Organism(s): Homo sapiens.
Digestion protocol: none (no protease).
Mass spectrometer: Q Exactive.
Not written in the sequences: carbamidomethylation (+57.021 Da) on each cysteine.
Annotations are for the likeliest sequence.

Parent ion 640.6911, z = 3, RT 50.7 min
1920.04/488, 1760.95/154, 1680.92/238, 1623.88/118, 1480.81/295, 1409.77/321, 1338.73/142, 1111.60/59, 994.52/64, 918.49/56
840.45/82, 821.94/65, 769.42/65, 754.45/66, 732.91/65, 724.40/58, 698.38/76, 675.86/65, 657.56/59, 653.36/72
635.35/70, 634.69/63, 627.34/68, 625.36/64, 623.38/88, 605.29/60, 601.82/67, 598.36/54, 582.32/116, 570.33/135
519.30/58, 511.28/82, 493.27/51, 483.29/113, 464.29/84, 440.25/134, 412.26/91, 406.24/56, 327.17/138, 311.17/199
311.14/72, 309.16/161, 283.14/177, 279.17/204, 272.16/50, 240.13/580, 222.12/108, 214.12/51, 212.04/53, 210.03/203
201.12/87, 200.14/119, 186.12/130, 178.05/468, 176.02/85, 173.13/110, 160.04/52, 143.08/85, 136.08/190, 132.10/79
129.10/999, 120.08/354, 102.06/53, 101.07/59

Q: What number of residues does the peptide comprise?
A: Residues: 18.

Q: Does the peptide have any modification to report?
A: Yes, namely cyclisation to pyroglutamate on the N-terminus.

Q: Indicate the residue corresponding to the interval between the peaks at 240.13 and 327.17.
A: It works out to 87.04, which fits serine (S) (residue mass 87.03).

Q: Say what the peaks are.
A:
- 132.10: y1
- 279.17: y2
- 570.33: y4
- 754.45: y6
- 1338.73: y12
- 1409.77: y13
- 1480.81: y14
- 1680.92: y16
- 240.13: b2
- 327.17: b3
- 440.25: b4
- 511.28: b5
- 582.32: b6
- 653.36: b7
- 724.40: b8
- 675.86: b14++
- 994.52: y8-NH3
- 222.12: b2-H2O
- 309.16: b3-H2O
- 493.27: b5-H2O
- 635.35: b7-H2O
- 1623.88: b16-H2O
- 412.26: a4
- 483.29: a5
- 634.69: precursor-H2O+++
- 1920.04: precursor
- 143.08: internal-AA
- 173.13: internal-SL-CO
- 186.12: internal-GK
- 200.14: internal-AK
- 201.12: internal-SL
- 214.12: internal-AAA
- 272.16: internal-SLA
- 283.14: internal-YF-CO
- 311.14: internal-YF
- 101.07: imm Q
- 102.06: imm E
- 120.08: imm F
- 136.08: imm Y

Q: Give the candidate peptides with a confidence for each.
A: [Gln->pyro-Glu]-QKSLAAAAGKQELAKYFL - secure

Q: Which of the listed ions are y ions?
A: y1, y2, y4, y6, y12, y13, y14 and y16.

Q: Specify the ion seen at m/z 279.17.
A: The peak at m/z 279.17 is assigned to y2, which represents the last 2 residues (FL), charge 1+.

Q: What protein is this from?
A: Somatostatin (SST, P61278), residues 36 to 53.

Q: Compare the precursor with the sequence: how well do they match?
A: Referenced to the computed m/z of 640.6912, the error is -0.1 ppm.